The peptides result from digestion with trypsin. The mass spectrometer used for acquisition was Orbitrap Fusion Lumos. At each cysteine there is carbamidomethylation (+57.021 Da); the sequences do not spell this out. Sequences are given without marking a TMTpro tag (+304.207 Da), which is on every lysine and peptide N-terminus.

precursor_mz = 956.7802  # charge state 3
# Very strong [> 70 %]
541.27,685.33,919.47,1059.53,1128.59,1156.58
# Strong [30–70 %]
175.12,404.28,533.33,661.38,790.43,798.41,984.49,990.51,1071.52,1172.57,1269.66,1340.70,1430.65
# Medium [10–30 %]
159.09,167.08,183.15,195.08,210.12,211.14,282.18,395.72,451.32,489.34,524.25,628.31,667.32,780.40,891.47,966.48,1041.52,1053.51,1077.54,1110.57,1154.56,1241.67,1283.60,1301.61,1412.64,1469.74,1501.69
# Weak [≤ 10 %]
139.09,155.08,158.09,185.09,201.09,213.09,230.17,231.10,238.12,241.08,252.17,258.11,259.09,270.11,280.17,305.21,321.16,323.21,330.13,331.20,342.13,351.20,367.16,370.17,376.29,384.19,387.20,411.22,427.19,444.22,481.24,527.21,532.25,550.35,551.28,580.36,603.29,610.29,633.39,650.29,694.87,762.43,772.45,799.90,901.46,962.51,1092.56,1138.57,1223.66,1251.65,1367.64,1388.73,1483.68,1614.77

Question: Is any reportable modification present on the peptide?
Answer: Yes, specifically phosphorylation on S7.

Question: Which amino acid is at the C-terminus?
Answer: That is arginine (R).

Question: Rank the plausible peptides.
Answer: VEQEEAS[Phospho]PLAEETSWLGSPGPDR
Est. probability: 99%
Lower-ranked matches: n/a

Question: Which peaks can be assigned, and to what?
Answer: 155.08 (internal PG), 158.09 (y1-NH3+), 159.09 (Imm-W), 167.08 (internal SP-H2O), 175.12 (y1+), 183.15 (internal PL-CO), 185.09 (internal SP), 201.09 (internal EA), 211.14 (internal PL), 213.09 (internal PD), 231.10 (internal ET), 241.08 (internal EE-H2O), 258.11 (internal EQ), 259.09 (internal EE), 270.11 (internal GPD), 282.18 (internal PLA), 305.21 (tag ion), 330.13 (internal EEA), 367.16 (internal PGPD), 370.17 (y3-NH3+), 376.29 (a1+), 387.20 (y3+), 404.28 (b1+), 411.22 (internal PLAE), 427.19 (y4-NH3+), 444.22 (y4+), 524.25 (y5-NH3+), 533.33 (b2+), 541.27 (y5+), 610.29 (y6-H2O+), 628.31 (y6+), 633.39 (a3+), 661.38 (b3+), 667.32 (y7-H2O+), 685.33 (y7+), 762.43 (a4+), 780.40 (y8-H2O+), 790.43 (b4+), 798.41 (y8+), 891.47 (a5+), 901.46 (b5-H2O+), 919.47 (b5+), 962.51 (a6+), 966.48 (y9-H2O+), 984.49 (y9+), 990.51 (b6+), 1053.51 (y10-H2O+), 1059.53 (b7-H3PO4+), 1071.52 (y10+), 1154.56 (y11-H2O+), 1156.58 (b8-H3PO4+), 1172.57 (y11+), 1269.66 (b9-H3PO4+), 1283.60 (y12-H2O+), 1301.61 (y12+), 1340.70 (b10-H3PO4+), 1367.64 (b9+), 1412.64 (y13-H2O+), 1430.65 (y13+), 1469.74 (b11-H3PO4+), 1483.68 (y14-H2O+), 1501.69 (y14+), 1614.77 (y15+)

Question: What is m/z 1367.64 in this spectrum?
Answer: Ion: b9+. m/z: 1367.64. Corresponds to the first 9 residues (VEQEEASPL), charge 1+.

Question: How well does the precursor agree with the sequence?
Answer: The deviation from the calculated m/z of 956.7802 is 0.0 ppm.

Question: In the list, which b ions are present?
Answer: b1, b2, b3, b4, b5, b6 and b9.

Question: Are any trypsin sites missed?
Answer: Zero.